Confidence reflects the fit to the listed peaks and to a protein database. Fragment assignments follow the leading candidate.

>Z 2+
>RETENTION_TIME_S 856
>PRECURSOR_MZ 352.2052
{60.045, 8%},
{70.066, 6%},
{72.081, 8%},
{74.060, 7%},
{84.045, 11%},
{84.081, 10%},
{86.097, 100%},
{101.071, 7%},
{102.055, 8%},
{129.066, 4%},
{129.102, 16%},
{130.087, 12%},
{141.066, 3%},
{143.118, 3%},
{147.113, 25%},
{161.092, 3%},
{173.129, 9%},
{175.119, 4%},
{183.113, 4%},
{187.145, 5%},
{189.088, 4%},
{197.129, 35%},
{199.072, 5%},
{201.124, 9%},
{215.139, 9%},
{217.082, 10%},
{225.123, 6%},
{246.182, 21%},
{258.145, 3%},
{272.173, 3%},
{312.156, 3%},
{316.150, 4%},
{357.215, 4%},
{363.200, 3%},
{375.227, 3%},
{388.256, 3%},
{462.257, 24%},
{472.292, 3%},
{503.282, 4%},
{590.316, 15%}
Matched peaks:
- immonium L/I, 86.097
- y(1), 147.113
- y(1)-H2O, 129.102
- y(6), 590.316
- y(1)-NH3, 130.087
- immonium K-NH3, 84.081
- a(2), 173.129
- b(2), 201.124
- immonium S, 60.045
- immonium V, 72.081
- y(5), 503.282
- b(2)-H2O, 183.113
Possible peptides:
1) LSADVAK (low)
2) LSDAVAK (very low)
Neutral mass: 702.396 Da

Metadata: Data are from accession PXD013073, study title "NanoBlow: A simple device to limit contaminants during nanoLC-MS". Species sampled: Mus musculus. Digestion protease: trypsin. MS/MS on Q Exactive, fragmentation by HCD.